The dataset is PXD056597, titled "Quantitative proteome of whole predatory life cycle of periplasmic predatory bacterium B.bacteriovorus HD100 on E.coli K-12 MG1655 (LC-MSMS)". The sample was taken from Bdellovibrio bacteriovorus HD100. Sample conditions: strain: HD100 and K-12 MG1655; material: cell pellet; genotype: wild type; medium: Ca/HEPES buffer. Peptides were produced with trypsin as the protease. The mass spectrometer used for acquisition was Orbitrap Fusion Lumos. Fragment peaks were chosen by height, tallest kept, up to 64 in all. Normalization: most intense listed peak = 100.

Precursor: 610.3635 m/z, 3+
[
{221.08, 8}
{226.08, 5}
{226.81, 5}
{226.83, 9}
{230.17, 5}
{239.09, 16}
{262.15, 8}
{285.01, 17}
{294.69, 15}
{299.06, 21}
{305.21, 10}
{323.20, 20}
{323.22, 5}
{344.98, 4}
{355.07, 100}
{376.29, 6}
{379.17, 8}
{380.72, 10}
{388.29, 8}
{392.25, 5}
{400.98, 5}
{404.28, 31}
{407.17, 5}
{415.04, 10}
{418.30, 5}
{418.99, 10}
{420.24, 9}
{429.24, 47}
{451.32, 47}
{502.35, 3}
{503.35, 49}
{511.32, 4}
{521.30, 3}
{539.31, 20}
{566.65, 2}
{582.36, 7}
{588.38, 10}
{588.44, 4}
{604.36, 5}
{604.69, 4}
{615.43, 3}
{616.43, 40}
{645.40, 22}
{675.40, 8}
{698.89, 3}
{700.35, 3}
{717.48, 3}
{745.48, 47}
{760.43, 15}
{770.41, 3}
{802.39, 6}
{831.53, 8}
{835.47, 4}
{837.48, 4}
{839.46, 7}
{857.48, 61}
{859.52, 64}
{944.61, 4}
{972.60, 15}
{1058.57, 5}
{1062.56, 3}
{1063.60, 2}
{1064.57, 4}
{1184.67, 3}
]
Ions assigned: 859.52 (b5), 857.48 (y5), 503.35 (b2), 429.24 (y5^2), 451.32 (y1), 745.48 (b4), 616.43 (b3), 404.28 (b1), 645.40 (y3), 323.20 (y3^2), 972.60 (b6), 760.43 (y4), 294.69 (y2^2), 305.21 (whole tag), 588.38 (y2), 380.72 (y4^2), 420.24 (y5-H2O^2), 831.53 (a5), 839.46 (y5-H2O), 376.29 (a1), 407.17 (int(PDGH)), 604.36 (prec-H2O^3), 944.61 (a6), 604.69 (prec-NH3^3), 588.44 (a3), 1184.67 (b8), 717.48 (a4)
Call: (+304.21)-VVIENLPDGHK(+304.21)
Probability correct: 0.99
Could also be: none in contention
Error: -0.9 ppm
Intensity explained: 62%
From protein: Glutamine--tRNA ligase (glnS, Q6MN89)
Species: Bdellovibrio bacteriovorus
Measured neutral mass: 1828.069 Da
Residues whose order the peaks leave open: none